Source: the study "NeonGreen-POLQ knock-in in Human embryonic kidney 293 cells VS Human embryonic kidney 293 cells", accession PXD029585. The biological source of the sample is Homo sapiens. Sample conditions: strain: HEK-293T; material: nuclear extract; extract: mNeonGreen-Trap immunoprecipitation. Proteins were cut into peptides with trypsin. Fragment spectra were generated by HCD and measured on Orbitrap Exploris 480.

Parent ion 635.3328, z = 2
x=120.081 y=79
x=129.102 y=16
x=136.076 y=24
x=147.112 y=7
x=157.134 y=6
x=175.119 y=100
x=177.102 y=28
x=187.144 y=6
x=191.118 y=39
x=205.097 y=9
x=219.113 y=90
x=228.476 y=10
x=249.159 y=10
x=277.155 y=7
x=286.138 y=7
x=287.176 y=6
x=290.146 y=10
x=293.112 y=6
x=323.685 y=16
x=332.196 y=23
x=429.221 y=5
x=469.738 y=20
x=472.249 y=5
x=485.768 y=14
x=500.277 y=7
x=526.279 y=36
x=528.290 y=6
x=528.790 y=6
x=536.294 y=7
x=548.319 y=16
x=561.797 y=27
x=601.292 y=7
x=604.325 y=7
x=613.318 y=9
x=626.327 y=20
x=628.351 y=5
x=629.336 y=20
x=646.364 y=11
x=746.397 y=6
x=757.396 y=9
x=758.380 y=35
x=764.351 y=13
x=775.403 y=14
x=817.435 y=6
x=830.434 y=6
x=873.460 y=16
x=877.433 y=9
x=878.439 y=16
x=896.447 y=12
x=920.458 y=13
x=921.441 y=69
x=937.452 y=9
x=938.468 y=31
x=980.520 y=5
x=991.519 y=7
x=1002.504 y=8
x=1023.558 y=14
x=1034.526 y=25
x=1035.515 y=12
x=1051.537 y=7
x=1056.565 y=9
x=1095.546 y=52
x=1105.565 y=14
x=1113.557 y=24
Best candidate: FAIYETVRDR
Estimated probability: 0.99
PTMs: none; Chemical formula: C57H88N16O17; Calculated mass: 1268.6513 Da; Matched intensity: 71%; Bond coverage: 7 of 9; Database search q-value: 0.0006; From protein: Mitochondrial dicarboxylate carrier (SLC25A10, Q9UBX3); Order not fixed by the main ion series: T6-R8
Assignments: {"120.081": "imm. F", "136.076": "imm. Y", "175.119": "y1", "191.118": "a2", "219.113": "b2", "249.159": "int(IY-CO)", "277.155": "int(IY)", "290.146": "y2", "293.112": "int(YE)", "323.685": "y5^2", "332.196": "b3", "429.221": "y3-NH3", "469.738": "y7^2", "472.249": "int(TVRD)", "526.279": "y8^2", "528.290": "y4-NH3", "561.797": "y9^2", "626.327": "precursor-H2O^2", "628.351": "y5-H2O", "629.336": "y5-NH3", "646.364": "y5", "757.396": "y6-H2O", "758.380": "y6-NH3", "775.403": "y6", "920.458": "y7-H2O", "921.441": "y7-NH3", "938.468": "y7", "980.520": "b8", "1034.526": "y8-NH3", "1095.546": "b9", "1105.565": "y9-NH3"}